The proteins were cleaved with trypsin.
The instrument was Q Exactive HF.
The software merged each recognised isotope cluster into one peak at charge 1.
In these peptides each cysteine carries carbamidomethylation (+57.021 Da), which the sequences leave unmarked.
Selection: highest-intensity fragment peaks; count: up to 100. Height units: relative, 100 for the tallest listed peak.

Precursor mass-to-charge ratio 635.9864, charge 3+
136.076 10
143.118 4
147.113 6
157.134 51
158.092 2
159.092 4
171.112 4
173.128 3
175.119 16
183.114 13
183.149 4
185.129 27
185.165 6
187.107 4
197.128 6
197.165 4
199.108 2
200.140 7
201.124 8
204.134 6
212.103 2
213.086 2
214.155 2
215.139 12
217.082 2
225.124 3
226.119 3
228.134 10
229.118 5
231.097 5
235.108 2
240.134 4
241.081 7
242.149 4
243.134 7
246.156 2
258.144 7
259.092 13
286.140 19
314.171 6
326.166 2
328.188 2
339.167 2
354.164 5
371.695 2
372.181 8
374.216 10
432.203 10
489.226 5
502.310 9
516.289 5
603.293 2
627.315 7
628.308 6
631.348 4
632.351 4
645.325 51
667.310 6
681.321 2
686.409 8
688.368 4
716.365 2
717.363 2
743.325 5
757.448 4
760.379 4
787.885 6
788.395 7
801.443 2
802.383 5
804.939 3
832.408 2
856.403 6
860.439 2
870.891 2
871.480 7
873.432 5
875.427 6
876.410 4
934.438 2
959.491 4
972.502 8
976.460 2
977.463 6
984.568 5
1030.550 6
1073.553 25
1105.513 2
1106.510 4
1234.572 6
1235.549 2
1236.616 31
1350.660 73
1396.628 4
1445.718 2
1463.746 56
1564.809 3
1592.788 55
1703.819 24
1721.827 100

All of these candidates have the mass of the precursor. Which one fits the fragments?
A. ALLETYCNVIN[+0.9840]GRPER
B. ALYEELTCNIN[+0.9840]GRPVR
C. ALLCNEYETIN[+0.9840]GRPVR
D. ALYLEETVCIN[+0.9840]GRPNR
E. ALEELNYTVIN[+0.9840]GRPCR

E, sequence ALEELNYTVIN[+0.9840]GRPCR.

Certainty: confident
Peaks accounted for:
| m/z | ion |
|---|---|
| 136.076 | Y immonium |
| 157.134 | a2+ |
| 158.092 | y1-NH3+ |
| 173.128 | TV-CO internal |
| 175.119 | y1+ |
| 183.114 | TV-H2O internal |
| 185.129 | b2+ |
| 200.140 | LN-CO internal |
| 201.124 | TV internal |
| 215.139 | LE-CO internal |
| 225.124 | LE-H2O internal |
| 228.134 | LN internal |
| 229.118 | IN[+0.9840] internal |
| 231.097 | EE-CO internal |
| 241.081 | EE-H2O internal |
| 243.134 | LE internal |
| 259.092 | EE internal |
| 286.140 | y4-NH3++ |
| 314.171 | b3+ |
| 328.188 | VIN[+0.9840] internal |
| 432.203 | y3+ |
| 645.325 | y5+ |
| 743.325 | y6-NH3+ |
| 787.885 | y13-H2O++ |
| 856.403 | y7-NH3+ |
| 873.432 | y7+ |
| 972.502 | y8+ |
| 1073.553 | y9+ |
| 1236.616 | y10+ |
| 1350.660 | y11+ |
| 1463.746 | y12+ |
| 1592.788 | y13+ |
| 1703.819 | y14-H2O+ |
| 1721.827 | y14+ |